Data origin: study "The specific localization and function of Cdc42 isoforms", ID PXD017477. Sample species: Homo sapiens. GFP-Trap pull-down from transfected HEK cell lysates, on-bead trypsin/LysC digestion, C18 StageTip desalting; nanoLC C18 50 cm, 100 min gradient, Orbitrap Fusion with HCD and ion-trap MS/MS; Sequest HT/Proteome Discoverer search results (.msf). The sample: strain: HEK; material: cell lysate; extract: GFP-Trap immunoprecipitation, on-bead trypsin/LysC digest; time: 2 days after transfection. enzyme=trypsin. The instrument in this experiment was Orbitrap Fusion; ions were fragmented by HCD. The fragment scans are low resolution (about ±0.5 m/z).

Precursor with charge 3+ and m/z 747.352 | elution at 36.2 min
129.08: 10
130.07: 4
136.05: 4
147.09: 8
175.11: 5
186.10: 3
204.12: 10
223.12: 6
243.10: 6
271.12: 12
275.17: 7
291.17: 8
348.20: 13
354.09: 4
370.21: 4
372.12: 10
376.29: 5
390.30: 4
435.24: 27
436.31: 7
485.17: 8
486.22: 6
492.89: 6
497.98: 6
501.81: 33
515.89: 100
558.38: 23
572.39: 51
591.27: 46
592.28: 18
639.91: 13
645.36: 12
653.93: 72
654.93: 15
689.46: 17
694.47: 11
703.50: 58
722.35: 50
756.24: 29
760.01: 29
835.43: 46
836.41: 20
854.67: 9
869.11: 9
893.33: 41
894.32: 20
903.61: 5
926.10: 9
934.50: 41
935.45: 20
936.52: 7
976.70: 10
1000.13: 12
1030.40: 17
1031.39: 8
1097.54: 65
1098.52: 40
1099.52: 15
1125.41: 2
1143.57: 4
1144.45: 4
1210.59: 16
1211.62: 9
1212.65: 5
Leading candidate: EELELEEVDLYRMNSQDK
Assignment confidence: high
Mods: none | Elemental formula: C94H150N24O37S | Bonds covered: 4 of 17 | From protein: E3 ubiquitin-protein ligase PDZRN3 (PDZRN3, Q9UPQ7) | Residues: 413-430
Fragment annotation:
129.08: 10 <y1-H2O+>
130.07: 4 <n/a>
136.05: 4 <immonium Y>
147.09: 8 <y1+>
175.11: 5 <n/a>
186.10: 3 <n/a>
204.12: 10 <n/a>
223.12: 6 <n/a>
243.10: 6 <n/a>
271.12: 12 <n/a>
275.17: 7 <n/a>
291.17: 8 <n/a>
348.20: 13 <n/a>
354.09: 4 <b3-H2O+>
370.21: 4 <n/a>
372.12: 10 <b3+ or y3-H2O+>
376.29: 5 <n/a>
390.30: 4 <y3+>
435.24: 27 <n/a>
436.31: 7 <n/a>
485.17: 8 <n/a>
486.22: 6 <n/a>
492.89: 6 <n/a>
497.98: 6 <n/a>
501.81: 33 <n/a>
515.89: 100 <n/a>
558.38: 23 <n/a>
572.39: 51 <n/a>
591.27: 46 <y5+>
592.28: 18 <y5+ isotope>
639.91: 13 <n/a>
645.36: 12 <n/a>
653.93: 72 <n/a>
654.93: 15 <n/a>
689.46: 17 <n/a>
694.47: 11 <n/a>
703.50: 58 <n/a>
722.35: 50 <y6+>
756.24: 29 <n/a>
760.01: 29 <b12++>
835.43: 46 <n/a>
836.41: 20 <n/a>
854.67: 9 <n/a>
869.11: 9 <n/a>
893.33: 41 <n/a>
894.32: 20 <n/a>
903.61: 5 <n/a>
926.10: 9 <b15++ or y15-H2O++>
934.50: 41 <n/a>
935.45: 20 <n/a>
936.52: 7 <n/a>
976.70: 10 <n/a>
1000.13: 12 <n/a>
1030.40: 17 <n/a>
1031.39: 8 <n/a>
1097.54: 65 <n/a>
1098.52: 40 <n/a>
1099.52: 15 <n/a>
1125.41: 2 <n/a>
1143.57: 4 <n/a>
1144.45: 4 <n/a>
1210.59: 16 <n/a>
1211.62: 9 <n/a>
1212.65: 5 <n/a>